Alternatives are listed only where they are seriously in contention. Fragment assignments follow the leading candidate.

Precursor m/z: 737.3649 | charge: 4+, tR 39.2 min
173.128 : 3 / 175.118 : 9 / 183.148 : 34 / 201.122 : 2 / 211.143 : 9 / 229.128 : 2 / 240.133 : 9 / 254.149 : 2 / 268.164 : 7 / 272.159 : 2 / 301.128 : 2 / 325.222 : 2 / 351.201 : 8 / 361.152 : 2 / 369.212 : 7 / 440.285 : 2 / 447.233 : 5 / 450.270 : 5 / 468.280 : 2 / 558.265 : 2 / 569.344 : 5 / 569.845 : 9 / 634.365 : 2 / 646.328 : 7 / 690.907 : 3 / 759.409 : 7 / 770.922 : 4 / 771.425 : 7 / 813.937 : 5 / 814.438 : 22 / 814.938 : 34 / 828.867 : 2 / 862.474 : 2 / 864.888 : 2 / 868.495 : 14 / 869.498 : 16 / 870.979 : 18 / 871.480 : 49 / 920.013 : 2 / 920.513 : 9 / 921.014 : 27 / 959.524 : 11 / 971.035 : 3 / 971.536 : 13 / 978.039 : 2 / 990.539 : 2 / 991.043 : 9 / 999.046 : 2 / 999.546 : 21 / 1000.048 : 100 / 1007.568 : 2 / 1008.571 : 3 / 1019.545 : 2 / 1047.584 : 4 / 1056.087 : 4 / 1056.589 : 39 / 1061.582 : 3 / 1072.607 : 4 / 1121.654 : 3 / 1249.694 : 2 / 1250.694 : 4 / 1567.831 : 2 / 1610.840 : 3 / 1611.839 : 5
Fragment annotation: y3 = 447.233, y5 = 646.328, y6 = 759.409, y8 = 959.524, y9 = 1072.607, b14(2+) = 828.867, y4-NH3 = 558.265, b2-H2O = 240.133
Proposed peptide: EKDYEAAYKESLDNAFISIIAQHYK (confidence 0.90)
Modifications: none
Formula: C134H200N32O43
Error: -4.8 ppm
Matched intensity: 8%
Backbone bonds with an ion: 6 of 24
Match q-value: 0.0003
From protein: Uncharacterized protein (Fjoh_0411, A5FMX9)
Location: 114-138
Measured neutral mass: 2945.430 Da
Order taken from the database: E1-N14, A15-F16, S18-I19, A21-Q22, H23-K25

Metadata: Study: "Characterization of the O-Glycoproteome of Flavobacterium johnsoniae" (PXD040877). Species sampled: Flavobacterium johnsoniae UW101. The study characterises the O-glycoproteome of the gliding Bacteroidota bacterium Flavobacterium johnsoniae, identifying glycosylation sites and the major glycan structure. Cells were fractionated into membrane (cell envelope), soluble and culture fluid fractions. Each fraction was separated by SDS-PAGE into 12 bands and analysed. Conditions of this sample: strain: UW101; material: soluble fraction; extract: SDS-PAGE gel bands, trypsin digest. The digestion used trypsin. The measurements were made on Orbitrap Fusion Lumos.